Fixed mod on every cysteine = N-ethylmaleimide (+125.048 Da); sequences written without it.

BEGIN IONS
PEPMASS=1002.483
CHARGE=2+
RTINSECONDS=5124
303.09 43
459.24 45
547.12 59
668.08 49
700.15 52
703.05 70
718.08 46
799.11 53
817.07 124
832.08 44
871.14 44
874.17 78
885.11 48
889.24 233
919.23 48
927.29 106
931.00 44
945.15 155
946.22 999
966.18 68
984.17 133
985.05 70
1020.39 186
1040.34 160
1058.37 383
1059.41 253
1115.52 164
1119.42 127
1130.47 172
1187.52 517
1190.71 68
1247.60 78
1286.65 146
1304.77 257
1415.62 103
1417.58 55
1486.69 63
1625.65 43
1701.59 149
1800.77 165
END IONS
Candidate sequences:
#1 GMSLEAEVGAIGGEEDGVVGK: 0.99
Elemental formula: C83H138N22O33S | Calculated monoisotopic mass: 2002.9517 Da | Bonds covered: 13 of 20 | Precursor neutral mass: 2002.951 Da | Order not shown by the fragments: G1-E5, E15-D16, G17-V18, G20-K21
Marked peaks: y3 = 303.09, y5 = 459.24, b7-H2O = 700.15, y7 = 703.05, b7 = 718.08, b8-H2O = 799.11, b8 = 817.07, y8 = 832.08, y9-H2O = 871.14, b9 = 874.17, y9 = 889.24, b10-H2O = 927.29, b10 = 945.15, y10 = 946.22, b11-H2O = 1040.34, b11 = 1058.37, b12 = 1115.52, y12 = 1130.47, y13 = 1187.52, y14 = 1286.65, y15 = 1415.62, y16 = 1486.69, b18 = 1701.59, b19 = 1800.77

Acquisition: Enzymatic digestion was performed using trypsin. Measured on Orbitrap Fusion Lumos (CID). The fragment scans are low resolution (about ±0.5 m/z).